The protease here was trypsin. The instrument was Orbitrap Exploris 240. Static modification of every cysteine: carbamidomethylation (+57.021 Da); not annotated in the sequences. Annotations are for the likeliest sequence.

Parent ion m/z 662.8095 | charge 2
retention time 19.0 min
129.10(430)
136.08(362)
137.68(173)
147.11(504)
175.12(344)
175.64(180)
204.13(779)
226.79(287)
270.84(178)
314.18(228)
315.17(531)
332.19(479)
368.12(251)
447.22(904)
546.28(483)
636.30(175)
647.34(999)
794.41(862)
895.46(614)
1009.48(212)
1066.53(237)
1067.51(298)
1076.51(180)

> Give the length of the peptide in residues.
Residues: 13.

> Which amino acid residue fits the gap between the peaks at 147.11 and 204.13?
A gap of 57.02 fits glycine (G), residue mass 57.02.

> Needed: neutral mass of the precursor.
The calculation (m/z − 1.00728) × 2 returns 1323.604 Da.

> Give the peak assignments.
[(129.10, "y1-H2O"), (147.11, "y1"), (204.13, "y2"), (314.18, "y3-H2O"), (315.17, "y3-NH3"), (332.19, "y3"), (447.22, "y4"), (546.28, "y5"), (647.34, "y6"), (794.41, "y7"), (895.46, "y8"), (1009.48, "y9"), (1066.53, "y10")]

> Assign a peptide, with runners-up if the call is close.
GSNGNTFTVDQGK, probability 99%

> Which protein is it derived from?
L-ascorbate oxidase homolog (OLEA9_A064167, A0A8S0QN07), residues 195 to 207.

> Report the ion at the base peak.
m/z 647.34 is assigned as y6, that is, the last 6 residues (TVDQGK), charge 1+.

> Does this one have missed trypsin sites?
Zero missed sites.